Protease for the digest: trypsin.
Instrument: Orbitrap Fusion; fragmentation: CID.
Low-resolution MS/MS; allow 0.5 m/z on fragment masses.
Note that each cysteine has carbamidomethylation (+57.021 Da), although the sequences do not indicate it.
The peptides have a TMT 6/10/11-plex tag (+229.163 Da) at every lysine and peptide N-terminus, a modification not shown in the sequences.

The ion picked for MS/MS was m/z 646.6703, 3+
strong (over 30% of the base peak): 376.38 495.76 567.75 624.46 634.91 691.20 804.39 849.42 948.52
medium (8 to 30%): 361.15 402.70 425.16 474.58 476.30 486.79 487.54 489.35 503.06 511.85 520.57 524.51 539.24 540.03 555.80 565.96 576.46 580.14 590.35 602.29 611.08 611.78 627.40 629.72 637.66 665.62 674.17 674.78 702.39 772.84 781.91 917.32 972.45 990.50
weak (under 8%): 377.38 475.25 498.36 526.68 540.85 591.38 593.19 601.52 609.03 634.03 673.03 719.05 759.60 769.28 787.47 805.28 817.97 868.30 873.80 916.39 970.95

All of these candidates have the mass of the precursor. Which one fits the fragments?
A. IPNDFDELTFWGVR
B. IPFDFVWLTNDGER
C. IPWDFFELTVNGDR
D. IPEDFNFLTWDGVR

IPFDFVWLTNDGER, choice B. Matching the b and y ions to the spectrum gives 1 for A, 11 for B, 0 for C and 1 for D.

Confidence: high, 99%
Annotated peaks:
  361.15 y3
  402.70 y7^2+
  476.30 y4
  495.76 y8^2+
  567.75 b7^2+
  590.35 y5
  591.38 y5 isotope
  624.46 b8^2+
  691.20 y6
  702.39 b4
  804.39 y7
  805.28 y7 isotope
  817.97 b12^2+
  849.42 b5
  948.52 b6
  990.50 y8